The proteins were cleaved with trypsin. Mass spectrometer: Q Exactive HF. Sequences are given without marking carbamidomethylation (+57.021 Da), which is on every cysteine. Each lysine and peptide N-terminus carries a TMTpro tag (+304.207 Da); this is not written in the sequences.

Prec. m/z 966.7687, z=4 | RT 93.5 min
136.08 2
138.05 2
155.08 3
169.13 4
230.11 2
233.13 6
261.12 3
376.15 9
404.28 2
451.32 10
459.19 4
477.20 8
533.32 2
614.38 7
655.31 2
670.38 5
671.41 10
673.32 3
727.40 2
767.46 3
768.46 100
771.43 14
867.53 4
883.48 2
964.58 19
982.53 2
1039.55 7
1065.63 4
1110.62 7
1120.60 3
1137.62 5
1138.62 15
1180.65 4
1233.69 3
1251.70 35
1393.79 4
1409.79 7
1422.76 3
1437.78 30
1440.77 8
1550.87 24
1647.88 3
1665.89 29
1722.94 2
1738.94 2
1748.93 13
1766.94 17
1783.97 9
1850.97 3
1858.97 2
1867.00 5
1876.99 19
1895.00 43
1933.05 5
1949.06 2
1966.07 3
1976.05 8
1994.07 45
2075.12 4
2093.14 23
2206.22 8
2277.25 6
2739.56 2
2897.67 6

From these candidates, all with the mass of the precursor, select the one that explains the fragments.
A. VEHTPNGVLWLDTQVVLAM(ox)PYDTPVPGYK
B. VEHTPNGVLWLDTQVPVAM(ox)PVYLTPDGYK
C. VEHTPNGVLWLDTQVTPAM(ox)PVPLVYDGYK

A fits best. b and y ion matches: 26 for A, 19 for B and 17 for C.

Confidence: high
Fragment matches:
y1	451.32
y2	614.38
y3	671.41
y4	768.46
y5	867.53
y6	964.58
y7	1065.63
y8	1180.65
y10	1440.77
b1	404.28
b2	533.32
b3	670.38
b4	771.43
b6	982.53
b7	1039.55
b8	1138.62
b9	1251.70
b10	1437.78
b11	1550.87
b12	1665.89
b13	1766.94
b14	1895.00
b15	1994.07
b16	2093.14
b17	2206.22
b18	2277.25
y10-18	1422.76
b8-18	1120.60
b9-18	1233.69
b12-18	1647.88
b13-18	1748.93
b14-18	1876.99
b15-18	1976.05
b16-18	2075.12
a8	1110.62
a10	1409.79
a13	1738.94
a14	1867.00
a15	1966.07
internal PG	155.08
internal TQ	230.11
internal PY-28	233.13
internal PY	261.12
internal PYD	376.15
internal PYDT	477.20
internal PYDTPV	673.32
imm(Y)	136.08